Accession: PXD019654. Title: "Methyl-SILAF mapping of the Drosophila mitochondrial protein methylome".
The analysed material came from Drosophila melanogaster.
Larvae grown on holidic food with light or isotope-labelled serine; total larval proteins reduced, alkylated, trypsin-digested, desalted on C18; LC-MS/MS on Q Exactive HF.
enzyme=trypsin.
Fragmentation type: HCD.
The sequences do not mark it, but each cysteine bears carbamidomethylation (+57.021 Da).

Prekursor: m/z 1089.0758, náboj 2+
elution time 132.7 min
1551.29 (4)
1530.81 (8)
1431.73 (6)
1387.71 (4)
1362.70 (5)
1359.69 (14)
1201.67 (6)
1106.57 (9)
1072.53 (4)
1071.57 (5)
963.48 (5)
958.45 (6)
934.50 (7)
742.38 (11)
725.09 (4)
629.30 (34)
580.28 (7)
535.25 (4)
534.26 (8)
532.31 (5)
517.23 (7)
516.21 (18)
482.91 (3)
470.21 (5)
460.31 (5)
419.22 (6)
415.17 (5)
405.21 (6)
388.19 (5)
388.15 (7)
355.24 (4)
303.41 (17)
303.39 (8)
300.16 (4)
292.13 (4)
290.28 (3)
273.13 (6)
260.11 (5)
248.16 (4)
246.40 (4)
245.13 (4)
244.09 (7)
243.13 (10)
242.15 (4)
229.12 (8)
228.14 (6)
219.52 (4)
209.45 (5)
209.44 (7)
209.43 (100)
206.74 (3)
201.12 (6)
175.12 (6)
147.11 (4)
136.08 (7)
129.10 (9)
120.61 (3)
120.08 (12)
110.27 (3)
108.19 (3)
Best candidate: QYLEIVDDLPTSGTLLTNGK (confidence 90%)
Modified residues: none
Theoretical neutral mass: 2176.1263 Da
Error: +4.9 ppm
Intensity explained: 21%
Cleavages seen: 9 of 19
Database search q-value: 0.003
Protein's organism: Drosophila melanogaster
Termini: one end was not made by the enzyme
Order not fixed by the main ion series: Q1-Y2, L9-L15, T17-G19
Fragment ions: 129.10 y1-H2O, 136.08 Y immonium, 147.11 y1, 292.13 b2, 388.19 b3-NH3, 405.21 b3, 419.22 y4, 517.23 b4-NH3, 532.31 y5, 534.26 b4, 934.50 y18-H2O(2+), 958.45 b8-H2O, 1071.57 y11-NH3, 1072.53 b9-NH3, 1201.67 y12, 1431.73 y14, 1530.81 y15